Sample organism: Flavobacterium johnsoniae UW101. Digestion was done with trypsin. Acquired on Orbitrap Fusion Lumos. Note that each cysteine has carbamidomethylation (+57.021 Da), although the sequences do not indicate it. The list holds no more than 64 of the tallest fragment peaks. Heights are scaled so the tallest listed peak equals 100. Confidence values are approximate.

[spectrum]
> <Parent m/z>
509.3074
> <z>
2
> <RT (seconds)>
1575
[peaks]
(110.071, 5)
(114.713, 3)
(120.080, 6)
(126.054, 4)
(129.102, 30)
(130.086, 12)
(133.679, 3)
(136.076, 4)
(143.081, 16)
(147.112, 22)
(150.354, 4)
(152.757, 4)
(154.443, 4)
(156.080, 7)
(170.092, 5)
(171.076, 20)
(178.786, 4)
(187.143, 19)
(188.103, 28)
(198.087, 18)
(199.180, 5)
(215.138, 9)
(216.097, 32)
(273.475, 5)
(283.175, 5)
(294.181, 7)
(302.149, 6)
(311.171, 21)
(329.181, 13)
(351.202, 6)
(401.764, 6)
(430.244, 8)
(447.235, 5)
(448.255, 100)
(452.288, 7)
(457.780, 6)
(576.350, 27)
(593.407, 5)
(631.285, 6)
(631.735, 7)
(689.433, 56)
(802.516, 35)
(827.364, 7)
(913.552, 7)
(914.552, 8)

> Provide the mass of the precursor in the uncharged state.
From (m/z − 1.00728) × 2 we get 1016.600 Da.

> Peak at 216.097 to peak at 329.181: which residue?
Peak-to-peak difference 113.084; matches leucine or isoleucine (L/I), residue mass 113.084.

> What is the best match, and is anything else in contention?
NTILKPGFK
Posterior probability: 99%

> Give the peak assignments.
{"imm(F)": 120.080, "y1-18": 129.102, "y1-17": 130.086, "y1": 147.112, "internal-TI-28": 187.143, "a2": 188.103, "b2-18": 198.087, "internal-TI": 215.138, "b2": 216.097, "internal-KPG": 283.175, "y2": 294.181, "internal-PGF": 302.149, "b3-18": 311.171, "b3": 329.181, "y3": 351.202, "y7^2": 401.764, "y4-18": 430.244, "y4": 448.255, "y8^2": 452.288, "y5": 576.350, "y6": 689.433, "y7": 802.516}

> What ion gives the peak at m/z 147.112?
Peak at m/z 147.112, assigned y1: the last residue (K), charge 1+.

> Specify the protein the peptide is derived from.
Anti-FecI sigma factor, FecR (Fjoh_1214, A5FKM5), residues 288 to 296.

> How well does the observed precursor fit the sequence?
The mass error is -1.6 ppm, as the calculated m/z is 509.3082.